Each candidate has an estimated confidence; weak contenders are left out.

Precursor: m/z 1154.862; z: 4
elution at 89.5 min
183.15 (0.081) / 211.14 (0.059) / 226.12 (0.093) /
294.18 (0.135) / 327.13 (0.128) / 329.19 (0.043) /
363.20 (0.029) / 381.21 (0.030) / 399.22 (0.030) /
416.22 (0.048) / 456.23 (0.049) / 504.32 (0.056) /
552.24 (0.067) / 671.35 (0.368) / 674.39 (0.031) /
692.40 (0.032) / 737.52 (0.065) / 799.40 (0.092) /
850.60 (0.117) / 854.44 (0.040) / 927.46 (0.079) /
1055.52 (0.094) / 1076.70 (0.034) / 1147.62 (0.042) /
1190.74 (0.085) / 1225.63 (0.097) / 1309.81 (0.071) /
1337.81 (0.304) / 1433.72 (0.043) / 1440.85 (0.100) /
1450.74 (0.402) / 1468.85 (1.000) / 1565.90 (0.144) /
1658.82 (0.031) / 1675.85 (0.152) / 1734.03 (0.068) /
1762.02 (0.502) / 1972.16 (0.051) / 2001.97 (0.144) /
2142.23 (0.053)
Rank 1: [+304.2071]-K[+304.2071]LPENFMPPVPITSPIMNPGGDPQPQGLQQQPSASGPR - confident
Mods: a TMTpro tag on the N-terminus and a TMTpro tag on K1; Molecular formula: C192[13C]14H329N51[15N]4O60S2; Explained intensity: 96%; Protein match: Protein transport protein Sec31A (Sec31a, Q9Z2Q1); Residues whose order the peaks leave open: P3-E4, P9-V10, P11-I12, T13-N18, P19-D22, P23-Q24, P25-Q26, G27-L28, P32-A34, G36-R38
Peak identities: 183.15 int(LP-CO); 211.14 int(LP); 226.12 int(PQ); 294.18 int(PPV); 327.13 int(PGGD); 329.19 y3; 399.22 int(PITS); 416.22 y4; 456.23 int(PIMN); 504.32 int(PPVPI); 552.24 int(PGGDPQ); 671.35 y7; 737.52 b1; 799.40 y8; 850.60 b2; 927.46 y9; 1055.52 y10; 1076.70 b4; 1190.74 b5; 1225.63 y12; 1309.81 a6; 1337.81 b6; 1433.72 y14-NH3; 1440.85 a7; 1450.74 y14; 1468.85 b7; 1565.90 b8; 1658.82 y16-NH3; 1675.85 y16; 1734.03 a10; 1762.02 b10; 1972.16 b12; 2001.97 y20; 2142.23 b14-H2O

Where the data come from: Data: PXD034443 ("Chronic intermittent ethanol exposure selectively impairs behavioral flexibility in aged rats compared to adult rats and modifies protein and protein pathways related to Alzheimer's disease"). Sample origin: Rattus norvegicus. Recorded for this sample: material: hippocampus; time: aged (70 weeks old at start); tmt mix: ethanol gavage and water gavage rats; fraction: 15. Cleavage enzyme: trypsin. Instrument used: Q Exactive HF.